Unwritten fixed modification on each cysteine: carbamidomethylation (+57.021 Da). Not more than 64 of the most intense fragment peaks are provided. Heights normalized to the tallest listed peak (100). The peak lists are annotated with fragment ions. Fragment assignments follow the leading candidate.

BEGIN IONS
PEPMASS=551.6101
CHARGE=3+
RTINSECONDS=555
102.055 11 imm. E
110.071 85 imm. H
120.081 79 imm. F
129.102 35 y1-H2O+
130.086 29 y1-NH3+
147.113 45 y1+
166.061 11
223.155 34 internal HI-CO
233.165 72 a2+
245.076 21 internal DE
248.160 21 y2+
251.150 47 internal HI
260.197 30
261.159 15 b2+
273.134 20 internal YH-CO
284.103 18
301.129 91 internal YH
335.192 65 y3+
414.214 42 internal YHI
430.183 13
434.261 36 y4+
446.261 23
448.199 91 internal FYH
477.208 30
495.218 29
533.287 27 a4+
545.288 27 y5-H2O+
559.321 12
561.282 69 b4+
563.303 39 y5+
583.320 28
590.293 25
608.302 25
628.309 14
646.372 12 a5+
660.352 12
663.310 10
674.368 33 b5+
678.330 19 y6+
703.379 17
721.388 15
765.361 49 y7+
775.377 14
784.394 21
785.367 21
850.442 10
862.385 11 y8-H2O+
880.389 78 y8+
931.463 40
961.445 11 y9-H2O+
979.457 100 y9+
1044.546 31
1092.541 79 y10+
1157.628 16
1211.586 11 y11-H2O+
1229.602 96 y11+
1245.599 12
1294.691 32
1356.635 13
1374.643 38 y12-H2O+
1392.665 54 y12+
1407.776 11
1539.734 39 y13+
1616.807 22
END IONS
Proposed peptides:
#1 LFYHIVDSDEVSTK - 0.99
Elemental formula: C75H113N17O25
Precursor error: -0.5 ppm
Matched intensity: 75%
Cleavages seen: 13 of 13
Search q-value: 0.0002
Measured neutral mass: 1651.808 Da
Order not shown by the fragments: none

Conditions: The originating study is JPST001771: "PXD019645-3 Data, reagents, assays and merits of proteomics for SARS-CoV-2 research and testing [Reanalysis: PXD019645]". Sample conditions: material: cells. The peptides come from proteins digested with trypsin. Spectrometer: Orbitrap Fusion Lumos.